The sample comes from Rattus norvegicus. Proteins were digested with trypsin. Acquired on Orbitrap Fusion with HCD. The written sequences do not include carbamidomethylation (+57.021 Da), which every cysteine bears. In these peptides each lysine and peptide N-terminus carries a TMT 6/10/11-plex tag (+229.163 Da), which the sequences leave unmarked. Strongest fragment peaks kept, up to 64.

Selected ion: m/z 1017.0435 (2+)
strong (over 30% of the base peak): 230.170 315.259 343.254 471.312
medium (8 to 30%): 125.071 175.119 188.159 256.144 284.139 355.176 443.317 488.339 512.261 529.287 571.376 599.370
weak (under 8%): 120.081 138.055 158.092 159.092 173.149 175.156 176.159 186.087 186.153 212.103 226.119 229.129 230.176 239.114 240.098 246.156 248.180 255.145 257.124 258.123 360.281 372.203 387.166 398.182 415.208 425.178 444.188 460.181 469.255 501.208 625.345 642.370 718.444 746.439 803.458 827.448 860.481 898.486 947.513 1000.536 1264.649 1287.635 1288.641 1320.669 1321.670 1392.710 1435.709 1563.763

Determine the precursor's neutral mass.
Mass (neutral) 2032.072 Da, computed as (m/z − 1.00728) × 2.

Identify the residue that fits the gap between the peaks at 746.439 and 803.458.
The residue matching the gap of 57.019 is glycine (G), residue mass 57.021.

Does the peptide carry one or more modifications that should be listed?
Negative.

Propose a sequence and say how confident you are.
{"LQQFGGSSTAGGALPWAR": "99%"}

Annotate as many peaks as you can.
m/z 175.119: y1
m/z 246.156: y2
m/z 529.287: y4
m/z 642.370: y5
m/z 827.448: y8
m/z 898.486: y9
m/z 1287.635: y14
m/z 343.254: b1
m/z 471.312: b2
m/z 599.370: b3
m/z 746.439: b4
m/z 803.458: b5
m/z 860.481: b6
m/z 947.513: b7
m/z 1320.669: b12
m/z 158.092: y1-NH3
m/z 229.129: y2-NH3
m/z 415.208: y3-NH3
m/z 512.261: y4-NH3
m/z 625.345: y5-NH3
m/z 315.259: a1
m/z 443.317: a2
m/z 571.376: a3
m/z 718.444: a4
m/z 186.087: int AGG
m/z 256.144: int PW-CO
m/z 257.124: int QQ
m/z 258.123: int WA
m/z 284.139: int PW
m/z 355.176: int PWA
m/z 120.081: imm. F
m/z 159.092: imm. W
m/z 230.170: whole tag
m/z 1288.641: y14 iso1
m/z 1321.670: b12 iso1

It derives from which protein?
SH3 and multiple ankyrin repeat domains protein 1 (Shank1, Q9WV48), residues 1884 to 1901.

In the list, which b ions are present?
b1, b2, b3, b4, b5, b6, b7 and b12.

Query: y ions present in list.
y1, y2, y4, y5, y8, y9 and y14.

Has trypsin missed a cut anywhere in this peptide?
No, none.